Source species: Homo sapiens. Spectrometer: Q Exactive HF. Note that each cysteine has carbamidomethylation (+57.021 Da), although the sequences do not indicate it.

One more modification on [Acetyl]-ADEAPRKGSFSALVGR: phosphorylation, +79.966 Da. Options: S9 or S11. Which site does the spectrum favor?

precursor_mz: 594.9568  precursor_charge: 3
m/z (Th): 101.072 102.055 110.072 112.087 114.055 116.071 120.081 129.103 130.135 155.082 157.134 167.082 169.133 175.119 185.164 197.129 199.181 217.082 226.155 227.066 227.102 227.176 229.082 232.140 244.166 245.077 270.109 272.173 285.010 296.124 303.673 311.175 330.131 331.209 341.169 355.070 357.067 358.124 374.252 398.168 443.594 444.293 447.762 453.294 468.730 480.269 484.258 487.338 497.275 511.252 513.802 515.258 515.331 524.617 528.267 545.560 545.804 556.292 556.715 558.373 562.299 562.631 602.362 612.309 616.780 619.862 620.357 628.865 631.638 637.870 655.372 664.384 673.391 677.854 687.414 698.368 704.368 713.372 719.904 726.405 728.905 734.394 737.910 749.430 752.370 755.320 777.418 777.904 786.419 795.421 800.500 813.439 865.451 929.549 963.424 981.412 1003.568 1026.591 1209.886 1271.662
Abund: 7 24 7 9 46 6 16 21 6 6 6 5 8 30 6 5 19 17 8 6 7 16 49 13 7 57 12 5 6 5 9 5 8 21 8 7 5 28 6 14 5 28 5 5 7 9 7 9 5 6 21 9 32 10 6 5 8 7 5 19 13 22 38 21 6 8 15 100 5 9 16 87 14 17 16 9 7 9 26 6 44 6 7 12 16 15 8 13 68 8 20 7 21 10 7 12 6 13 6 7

The location is S9: [Acetyl]-ADEAPRKGS[Phospho]FSALVGR. Localization to S9 is in line with y6+ at 602.362 and y7+ at 749.430; localization to S11 is not.

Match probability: 99%
Matched peaks:
102.055,imm. E
112.087,imm. R-NH3
114.055,b1+
120.081,imm. F
175.119,y1+
217.082,DE-CO internal
227.066,DE-H2O internal
229.082,b2+
232.140,y2+
245.077,DE internal
330.131,a3+
331.209,y3+
358.124,b3+
444.293,y4+
453.294,APRK internal
468.730,b9-H3PO4++
515.331,y5+
562.299,prec-H3PO4+++
562.631,prec-H3PO4+++ isotope
602.362,y6+
628.865,y12-H3PO4++
664.384,y13-H3PO4++
677.854,y12++
704.368,y13-H2O++
713.372,y13++
728.905,y14-H3PO4++
749.430,y7+
786.419,y15-H3PO4++
1003.568,y10-H3PO4+